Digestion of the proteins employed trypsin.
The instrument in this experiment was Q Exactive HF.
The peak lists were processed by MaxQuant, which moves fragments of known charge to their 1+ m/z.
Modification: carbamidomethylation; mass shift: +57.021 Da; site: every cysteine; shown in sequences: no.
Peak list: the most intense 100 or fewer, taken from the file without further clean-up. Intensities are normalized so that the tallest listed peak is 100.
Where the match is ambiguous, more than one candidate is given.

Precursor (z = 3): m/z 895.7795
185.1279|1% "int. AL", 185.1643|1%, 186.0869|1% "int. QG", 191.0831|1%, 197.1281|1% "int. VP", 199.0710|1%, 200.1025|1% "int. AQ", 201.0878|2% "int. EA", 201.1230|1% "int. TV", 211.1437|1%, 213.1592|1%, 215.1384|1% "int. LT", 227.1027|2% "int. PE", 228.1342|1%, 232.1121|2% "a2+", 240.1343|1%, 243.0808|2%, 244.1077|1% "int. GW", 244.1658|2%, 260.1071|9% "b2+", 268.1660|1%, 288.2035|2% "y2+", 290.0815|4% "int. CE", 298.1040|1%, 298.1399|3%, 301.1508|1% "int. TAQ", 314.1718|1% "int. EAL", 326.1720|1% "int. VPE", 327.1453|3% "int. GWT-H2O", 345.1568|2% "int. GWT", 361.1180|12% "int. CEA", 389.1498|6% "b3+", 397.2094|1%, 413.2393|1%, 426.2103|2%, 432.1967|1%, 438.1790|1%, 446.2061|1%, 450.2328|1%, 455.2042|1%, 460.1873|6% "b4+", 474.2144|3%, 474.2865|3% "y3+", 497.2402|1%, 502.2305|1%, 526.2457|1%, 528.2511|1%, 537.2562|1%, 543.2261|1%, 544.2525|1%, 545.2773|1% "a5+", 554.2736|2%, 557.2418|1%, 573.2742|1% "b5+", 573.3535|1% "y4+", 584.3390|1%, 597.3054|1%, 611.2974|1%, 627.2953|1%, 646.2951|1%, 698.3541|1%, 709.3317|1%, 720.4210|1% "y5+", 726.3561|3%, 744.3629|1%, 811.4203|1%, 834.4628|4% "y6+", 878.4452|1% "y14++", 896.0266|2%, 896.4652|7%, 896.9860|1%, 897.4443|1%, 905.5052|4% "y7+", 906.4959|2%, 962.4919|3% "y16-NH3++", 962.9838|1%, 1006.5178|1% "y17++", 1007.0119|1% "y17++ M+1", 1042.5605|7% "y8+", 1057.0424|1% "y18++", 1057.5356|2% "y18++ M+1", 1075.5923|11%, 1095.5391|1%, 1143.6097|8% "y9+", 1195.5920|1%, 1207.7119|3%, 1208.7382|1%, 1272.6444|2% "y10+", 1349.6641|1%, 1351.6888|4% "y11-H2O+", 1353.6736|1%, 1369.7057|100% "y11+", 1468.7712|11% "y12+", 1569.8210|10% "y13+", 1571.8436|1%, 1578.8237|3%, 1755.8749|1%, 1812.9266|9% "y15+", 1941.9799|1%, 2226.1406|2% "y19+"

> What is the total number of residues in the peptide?
23 residues.

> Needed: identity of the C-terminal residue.
Arginine (R).

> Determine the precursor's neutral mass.
Neutral mass: 2684.317 Da; formula: (m/z − 1.00728) × 3.

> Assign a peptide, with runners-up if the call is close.
VCEALTAQGWTVPETHANFVWLR
P(correct): 99%

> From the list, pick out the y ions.
y2, y3, y4, y5, y6, y7, y8, y9, y10, y11, y12, y13, y14, y15, y17, y18 and y19.